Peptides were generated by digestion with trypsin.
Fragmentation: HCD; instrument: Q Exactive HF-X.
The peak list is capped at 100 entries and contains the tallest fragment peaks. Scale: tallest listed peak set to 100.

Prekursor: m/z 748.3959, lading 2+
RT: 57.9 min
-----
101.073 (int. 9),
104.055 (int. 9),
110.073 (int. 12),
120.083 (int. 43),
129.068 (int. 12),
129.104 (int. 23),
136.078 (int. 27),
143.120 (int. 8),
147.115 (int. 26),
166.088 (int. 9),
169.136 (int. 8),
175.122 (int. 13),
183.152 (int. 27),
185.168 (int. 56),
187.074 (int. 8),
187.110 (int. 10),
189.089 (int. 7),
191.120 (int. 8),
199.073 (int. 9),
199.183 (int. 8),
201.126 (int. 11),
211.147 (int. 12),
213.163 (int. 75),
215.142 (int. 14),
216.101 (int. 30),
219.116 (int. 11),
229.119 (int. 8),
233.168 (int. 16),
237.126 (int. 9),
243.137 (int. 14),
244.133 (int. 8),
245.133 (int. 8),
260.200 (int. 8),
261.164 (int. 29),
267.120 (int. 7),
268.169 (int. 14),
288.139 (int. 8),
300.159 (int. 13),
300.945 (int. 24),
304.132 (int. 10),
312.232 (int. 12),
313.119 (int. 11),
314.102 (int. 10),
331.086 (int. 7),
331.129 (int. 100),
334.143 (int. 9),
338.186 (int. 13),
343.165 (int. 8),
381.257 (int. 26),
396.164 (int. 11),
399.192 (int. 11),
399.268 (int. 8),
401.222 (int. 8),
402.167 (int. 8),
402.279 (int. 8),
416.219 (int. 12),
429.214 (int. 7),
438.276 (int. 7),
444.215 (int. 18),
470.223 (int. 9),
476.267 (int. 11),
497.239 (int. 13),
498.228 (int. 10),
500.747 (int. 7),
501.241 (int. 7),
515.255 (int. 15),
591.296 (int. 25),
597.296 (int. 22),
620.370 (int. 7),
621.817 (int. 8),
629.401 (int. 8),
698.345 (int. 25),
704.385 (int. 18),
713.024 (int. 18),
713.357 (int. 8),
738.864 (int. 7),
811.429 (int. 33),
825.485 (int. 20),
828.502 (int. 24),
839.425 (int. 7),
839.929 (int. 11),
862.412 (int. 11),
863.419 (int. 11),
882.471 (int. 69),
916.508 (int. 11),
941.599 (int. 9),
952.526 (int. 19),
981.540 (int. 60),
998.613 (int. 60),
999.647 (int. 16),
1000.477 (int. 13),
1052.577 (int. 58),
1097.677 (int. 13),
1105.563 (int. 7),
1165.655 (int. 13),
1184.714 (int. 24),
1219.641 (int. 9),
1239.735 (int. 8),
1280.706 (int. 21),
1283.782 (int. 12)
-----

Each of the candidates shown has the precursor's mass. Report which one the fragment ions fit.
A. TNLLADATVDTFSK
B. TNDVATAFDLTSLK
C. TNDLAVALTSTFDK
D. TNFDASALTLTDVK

Option C: TNDLAVALTSTFDK.

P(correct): 99%
Assignments: 147.115 (y1); 597.296 (y5); 698.345 (y6); 811.429 (y7); 882.471 (y8); 981.540 (y9); 1052.577 (y10); 1165.655 (y11); 216.101 (b2); 331.129 (b3); 444.215 (b4); 515.255 (b5); 129.104 (y1-H2O); 244.133 (y2-H2O); 199.073 (b2-NH3); 313.119 (b3-H2O); 314.102 (b3-NH3); 497.239 (b5-H2O); 498.228 (b5-NH3); 416.219 (a4); 300.159 (internal DLA); 343.165 (internal NDL); 120.083 (Imm-F)
Likely interfering peptide: VIVSVGLAQNLAALK [z=2] - 213.163 (b2); 260.200 (y2); 312.232 (b3); 399.268 (b4); 402.279 (y4); 828.502 (y8); 998.613 (y10); 1097.677 (y11); 1184.714 (y12); 1283.782 (y13)